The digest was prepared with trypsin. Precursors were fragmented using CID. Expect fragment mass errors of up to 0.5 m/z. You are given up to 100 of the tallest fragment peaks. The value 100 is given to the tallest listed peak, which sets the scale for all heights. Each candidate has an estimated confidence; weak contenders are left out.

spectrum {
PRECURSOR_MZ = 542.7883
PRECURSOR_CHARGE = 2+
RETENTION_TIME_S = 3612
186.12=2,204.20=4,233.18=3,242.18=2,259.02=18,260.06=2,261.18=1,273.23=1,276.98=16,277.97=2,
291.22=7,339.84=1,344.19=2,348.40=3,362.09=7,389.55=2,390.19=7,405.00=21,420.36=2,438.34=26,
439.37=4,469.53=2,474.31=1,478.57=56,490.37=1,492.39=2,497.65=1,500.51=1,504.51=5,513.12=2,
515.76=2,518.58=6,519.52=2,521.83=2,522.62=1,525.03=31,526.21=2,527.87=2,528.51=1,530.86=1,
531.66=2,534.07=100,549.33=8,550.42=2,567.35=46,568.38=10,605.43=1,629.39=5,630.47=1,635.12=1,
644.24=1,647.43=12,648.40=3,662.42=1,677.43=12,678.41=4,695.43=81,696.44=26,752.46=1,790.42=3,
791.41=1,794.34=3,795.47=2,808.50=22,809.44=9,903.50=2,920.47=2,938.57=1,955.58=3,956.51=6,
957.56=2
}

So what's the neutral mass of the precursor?
Computed: 1083.562 Da. Method: (m/z − 1.00728) × 2.

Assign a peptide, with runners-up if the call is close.
[+42.0106]-SFIKEFSGK [99%]

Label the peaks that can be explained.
{"y2-H2O": 186.12, "y2": 204.20, "b2-H2O": 259.02, "b2": 276.98, "y3": 291.22, "y6^2+": 348.40, "b3": 390.19, "y7^2+": 405.00, "y4-H2O": 420.36, "y4": 438.34, "y4 13C": 439.37, "y8^2+": 478.57, "precursor-H2O^2+": 534.07, "y5-H2O": 549.33, "y5-H2O 13C": 550.42, "y5": 567.35, "y5 13C": 568.38, "b5-H2O": 629.39, "b5": 647.43, "b5 13C": 648.40, "y6-H2O": 677.43, "y6": 695.43, "y6 13C": 696.44, "y7-H2O": 790.42, "y7-H2O 13C": 791.41, "b6": 794.34, "b6 13C": 795.47, "y7": 808.50, "y7 13C": 809.44, "y8": 955.58}

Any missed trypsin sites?
The enzyme failed to cut after K4, giving a count of 1.

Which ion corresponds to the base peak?
m/z 534.07 is assigned as precursor-H2O^2+, that is, the whole peptide after loss of water.

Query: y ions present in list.
y2, y3, y4, y5, y6, y7 and y8.

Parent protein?
Cytochrome c oxidase subunit 6B1 (CGI_10012919, K1REQ4), residues 2 to 10 (other genes whose proteins hold it: 1).